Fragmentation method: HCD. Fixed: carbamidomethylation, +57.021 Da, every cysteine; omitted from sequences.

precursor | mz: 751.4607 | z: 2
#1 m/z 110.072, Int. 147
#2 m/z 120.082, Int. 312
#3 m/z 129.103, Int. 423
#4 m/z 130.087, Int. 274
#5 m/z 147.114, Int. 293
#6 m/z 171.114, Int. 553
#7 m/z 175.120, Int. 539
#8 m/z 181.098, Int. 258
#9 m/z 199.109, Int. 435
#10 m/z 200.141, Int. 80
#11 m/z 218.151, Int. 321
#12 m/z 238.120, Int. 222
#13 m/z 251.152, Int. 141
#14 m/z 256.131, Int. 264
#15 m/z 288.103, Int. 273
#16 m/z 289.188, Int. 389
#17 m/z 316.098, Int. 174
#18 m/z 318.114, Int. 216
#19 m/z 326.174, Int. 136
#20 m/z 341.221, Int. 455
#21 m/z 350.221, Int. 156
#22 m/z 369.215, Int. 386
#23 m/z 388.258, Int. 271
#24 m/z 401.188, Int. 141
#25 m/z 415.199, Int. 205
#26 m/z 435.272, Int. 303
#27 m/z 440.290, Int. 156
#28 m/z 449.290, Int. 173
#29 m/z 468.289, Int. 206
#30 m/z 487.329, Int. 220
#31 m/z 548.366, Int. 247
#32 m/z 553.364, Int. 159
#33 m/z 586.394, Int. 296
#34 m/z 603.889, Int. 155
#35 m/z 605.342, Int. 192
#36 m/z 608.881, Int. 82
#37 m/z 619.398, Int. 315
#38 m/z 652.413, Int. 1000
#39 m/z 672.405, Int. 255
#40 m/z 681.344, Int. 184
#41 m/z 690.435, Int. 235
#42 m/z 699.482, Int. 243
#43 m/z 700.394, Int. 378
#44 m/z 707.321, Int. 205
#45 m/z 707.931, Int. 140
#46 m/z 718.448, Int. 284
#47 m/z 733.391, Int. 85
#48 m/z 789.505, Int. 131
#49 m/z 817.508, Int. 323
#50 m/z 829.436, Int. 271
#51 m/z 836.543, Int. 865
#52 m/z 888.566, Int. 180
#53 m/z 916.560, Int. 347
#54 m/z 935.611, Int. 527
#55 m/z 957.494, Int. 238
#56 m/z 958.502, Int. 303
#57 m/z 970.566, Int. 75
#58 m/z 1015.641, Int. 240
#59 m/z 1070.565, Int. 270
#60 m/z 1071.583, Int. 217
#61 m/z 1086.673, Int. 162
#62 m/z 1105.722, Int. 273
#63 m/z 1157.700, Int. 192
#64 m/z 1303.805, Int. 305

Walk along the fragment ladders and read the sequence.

Since the precursor at m/z 751.4607 has charge 2+, its neutral mass is 1500.907 Da.

The y series goes from the C-terminus, and its starting value is water plus a proton (19.018):
y1 147.114: +128.096 = K
y2 218.151: +71.037 = A
y3 289.188: +71.037 = A
y4 388.258: +99.070 = V
y5 487.329: +99.071 = V
y6 586.394: +99.065 = V
y7 699.482: +113.088 = L/I
y8 836.543: +137.061 = H
y9 935.611: +99.068 = V
y11 1105.722: +170.111 = tentatively A + V, or G + L/I, order unknown
From the final y ion to the full peptide (MH+): 396.19 = a gap (residues unknown)

Result: <gap 396.19><gap 170.111>VHLVVVAAK, incomplete where a mass is shown. I and L are not distinguished.

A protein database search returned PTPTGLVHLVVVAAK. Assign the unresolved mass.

PTPT accounts for the 396.19 gap (calc. 396.201).
GL accounts for the 170.111 gap (calc. 170.106).
Calculated mass 1500.903 Da; observed 1500.907 Da.

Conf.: 99%
Annotated peaks: 652.413 y13++, 836.543 y8, 171.114 a2, 935.611 y9, 341.221 internal VVAA, 199.109 b2, 129.103 y1-H2O, 289.188 y3, 369.215 internal PTGL, 218.151 y2, 586.394 y6, 147.114 y1, 130.087 y1-NH3, 1105.722 y11, 388.258 y4, 256.131 internal PTG, 181.098 b2-H2O, 699.482 y7, 238.120 internal PTG-H2O, 487.329 y5, 468.289 internal PTGLV, 605.342 internal PTGLVH, 449.290 internal VHLV, 553.364 y11++, 350.221 internal LVH, 603.889 y12++, 110.072 imm. H, 200.141 y2-H2O